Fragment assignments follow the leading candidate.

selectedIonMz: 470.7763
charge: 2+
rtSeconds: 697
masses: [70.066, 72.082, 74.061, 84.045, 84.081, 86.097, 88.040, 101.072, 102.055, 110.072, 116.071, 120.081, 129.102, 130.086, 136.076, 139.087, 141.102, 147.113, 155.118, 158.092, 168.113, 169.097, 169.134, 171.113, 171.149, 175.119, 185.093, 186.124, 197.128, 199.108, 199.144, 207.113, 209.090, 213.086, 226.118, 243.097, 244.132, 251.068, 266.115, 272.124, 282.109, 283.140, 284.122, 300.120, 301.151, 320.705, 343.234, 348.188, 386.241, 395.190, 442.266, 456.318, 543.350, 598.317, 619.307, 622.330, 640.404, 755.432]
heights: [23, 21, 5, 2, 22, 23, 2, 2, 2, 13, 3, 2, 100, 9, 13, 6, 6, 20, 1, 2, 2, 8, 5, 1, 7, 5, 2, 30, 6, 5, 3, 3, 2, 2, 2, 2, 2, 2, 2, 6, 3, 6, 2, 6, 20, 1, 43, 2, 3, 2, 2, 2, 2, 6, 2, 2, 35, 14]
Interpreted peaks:
* 70.066 = P immonium
* 72.082 = V immonium
* 84.081 = K-NH3 immonium
* 86.097 = L/I immonium
* 88.040 = D immonium
* 129.102 = y1-H2O
* 130.086 = y1-NH3
* 147.113 = y1
* 168.113 = b2-H2O
* 169.097 = b2-NH3
* 169.134 = int. PV-CO
* 185.093 = int. PS
* 186.124 = b2
* 197.128 = int. PV
* 213.086 = int. DP
* 282.109 = int. DPS-H2O
* 283.140 = b3-H2O
* 284.122 = b3-NH3
* 300.120 = int. DPS
* 301.151 = b3
* 320.705 = y6++
* 343.234 = y3
* 348.188 = b7++
* 442.266 = y8++
* 456.318 = y4
* 543.350 = y5
* 598.317 = b6
* 640.404 = y6
* 755.432 = y7
Best match: GKDPSIPVK
Match probability: 0.99
Runners-up: none found
Chemical formula: C42H73N11O13
Theoretical neutral mass: 939.5389 Da
Precursor mass error: -0.9 ppm
Bonds covered: 8 of 8
Protein match: Proton/peptide symporter family protein (MXAN_2607, Q1D947)
Protein positions: 308-316
Precursor neutral mass: 939.538 Da
Residues whose order the peaks leave open: none

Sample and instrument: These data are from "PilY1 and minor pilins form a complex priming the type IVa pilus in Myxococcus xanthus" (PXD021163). The sample under study is from Myxococcus xanthus DK 1622. The sample: strain: DK1622 derivative. The proteins underwent trypsin digestion. What were the spectra measured on? Q Exactive.